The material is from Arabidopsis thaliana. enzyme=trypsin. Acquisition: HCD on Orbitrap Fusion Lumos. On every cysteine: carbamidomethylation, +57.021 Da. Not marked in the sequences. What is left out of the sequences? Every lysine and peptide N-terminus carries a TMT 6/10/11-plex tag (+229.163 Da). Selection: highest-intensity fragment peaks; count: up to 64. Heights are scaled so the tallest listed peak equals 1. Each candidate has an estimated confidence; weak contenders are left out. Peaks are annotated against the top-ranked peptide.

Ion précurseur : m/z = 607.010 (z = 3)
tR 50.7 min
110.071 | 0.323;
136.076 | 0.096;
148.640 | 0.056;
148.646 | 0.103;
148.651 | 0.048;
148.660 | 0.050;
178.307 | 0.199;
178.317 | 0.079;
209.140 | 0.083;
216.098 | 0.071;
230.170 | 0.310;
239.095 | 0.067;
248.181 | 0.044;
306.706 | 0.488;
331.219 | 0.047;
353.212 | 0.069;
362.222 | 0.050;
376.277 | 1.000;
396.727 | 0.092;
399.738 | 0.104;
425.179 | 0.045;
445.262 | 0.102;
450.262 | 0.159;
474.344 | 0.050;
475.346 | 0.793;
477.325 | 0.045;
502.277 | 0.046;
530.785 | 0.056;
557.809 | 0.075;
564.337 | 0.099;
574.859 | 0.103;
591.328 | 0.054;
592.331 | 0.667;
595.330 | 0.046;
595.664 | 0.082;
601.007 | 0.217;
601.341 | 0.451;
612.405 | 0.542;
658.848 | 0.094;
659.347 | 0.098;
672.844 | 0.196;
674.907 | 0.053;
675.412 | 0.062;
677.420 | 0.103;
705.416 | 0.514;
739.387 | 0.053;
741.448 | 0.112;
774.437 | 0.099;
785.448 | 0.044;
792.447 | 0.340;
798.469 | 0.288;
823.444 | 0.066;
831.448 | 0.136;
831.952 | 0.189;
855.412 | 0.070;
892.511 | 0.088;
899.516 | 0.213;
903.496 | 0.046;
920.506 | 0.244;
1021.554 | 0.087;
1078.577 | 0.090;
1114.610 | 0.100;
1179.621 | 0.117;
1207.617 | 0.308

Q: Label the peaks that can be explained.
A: 110.07 [immonium H] | 216.10 [int. SQ] | 230.17 [tag ion] | 306.71 [y3^2+] | 331.22 [b1] | 362.22 [y4-H2O^2+] | 376.28 [y1] | 399.74 [y5^2+] | 425.18 [int. TGEH] | 445.26 [b3] | 450.26 [y6^2+] | 475.35 [y2] | 557.81 [y8^2+] | 564.34 [a4] | 592.33 [b4] | 601.01 [prec-H2O^3+] | 601.34 [prec-NH3^3+] | 612.41 [y3] | 672.84 [b11^2+] | 677.42 [a5] | 705.42 [b5] | 741.45 [y4] | 774.44 [b6-H2O] | 792.45 [b6] | 798.47 [y5] | 892.51 [a7] | 899.52 [y6] | 920.51 [b7] | 1021.55 [b8] | 1078.58 [b9] | 1114.61 [y8] | 1179.62 [a10] | 1207.62 [b10]

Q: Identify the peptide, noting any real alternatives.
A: TGGFLSQTGEHVK
Match confidence: 99%

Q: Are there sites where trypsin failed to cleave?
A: No missed sites.

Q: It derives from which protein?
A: Late embryogenesis abundant protein 29 (LEA29, Q9LW12), residues 163 to 175; the same sequence is also encoded elsewhere (other genes: 1).